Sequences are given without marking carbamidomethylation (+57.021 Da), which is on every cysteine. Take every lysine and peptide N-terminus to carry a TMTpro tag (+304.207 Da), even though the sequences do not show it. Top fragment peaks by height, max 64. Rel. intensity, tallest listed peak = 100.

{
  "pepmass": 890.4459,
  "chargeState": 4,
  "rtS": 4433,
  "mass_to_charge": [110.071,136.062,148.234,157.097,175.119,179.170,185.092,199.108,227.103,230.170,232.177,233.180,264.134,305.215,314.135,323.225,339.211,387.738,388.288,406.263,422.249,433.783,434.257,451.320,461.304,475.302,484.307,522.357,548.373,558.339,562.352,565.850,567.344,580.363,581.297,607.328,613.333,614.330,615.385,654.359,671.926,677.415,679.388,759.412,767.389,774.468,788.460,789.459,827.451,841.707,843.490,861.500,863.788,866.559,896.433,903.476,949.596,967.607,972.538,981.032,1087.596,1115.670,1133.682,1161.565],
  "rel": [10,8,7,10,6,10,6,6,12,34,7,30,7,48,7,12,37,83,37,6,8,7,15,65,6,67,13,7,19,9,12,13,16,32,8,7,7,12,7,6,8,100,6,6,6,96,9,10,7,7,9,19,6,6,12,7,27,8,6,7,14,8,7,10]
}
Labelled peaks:
* 157.097 = internal SP-CO
* 185.092 = internal SP
* 199.108 = internal EP-CO
* 227.103 = internal EP
* 305.215 = cleaved tag
* 314.135 = internal PES
* 339.211 = y3^2
* 387.738 = y4^2
* 406.263 = a1
* 422.249 = y5-H2O^2
* 433.783 = b2^2
* 434.257 = b1
* 451.320 = y1
* 475.302 = b3-H3PO4^2
* 562.352 = y2-H2O
* 580.363 = y2
* 607.328 = b5-H3PO4^2
* 614.330 = b7^3
* 677.415 = y3
* 774.468 = y4
* 843.490 = y5-H2O
* 861.500 = y5
* 866.559 = b2
* 903.476 = internal PKEED
* 949.596 = b3-H3PO4
* 972.538 = y6-H2O
* 1087.596 = y7
Proposed peptide: EKT[+79.9663]PS[+79.9663]PKEEDEEPESPPEK (prob. 70%); alternatively EKTPS[+79.9663]PKEEDEEPES[+79.9663]PPEK (prob. 30%)
Too few site-determining ions to place the modification firmly.
Protein: Nuclear ubiquitous casein and cyclin-dependent kinase substrate 1 (NUCKS1, Q9H1E3) | Position in protein: 200-218 | Taxon: Homo sapiens

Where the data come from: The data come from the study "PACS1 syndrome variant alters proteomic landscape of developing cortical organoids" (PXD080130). The sample is from Homo sapiens. Organoids were sonicated and digested with trypsin on S-Traps, then labelled in five TMTpro 16-plexes with a pooled reference channel. Peptides were split for high-pH reverse-phase fractionation (8 fractions) and Fe-NTA phosphopeptide enrichment (5 fractions), then analysed on an Orbitrap Fusion Lumos. Experimental condition: material: cortical organoids. The digest was prepared with trypsin. The mass spectrometer used was Orbitrap Fusion Lumos, with HCD as the fragmentation method.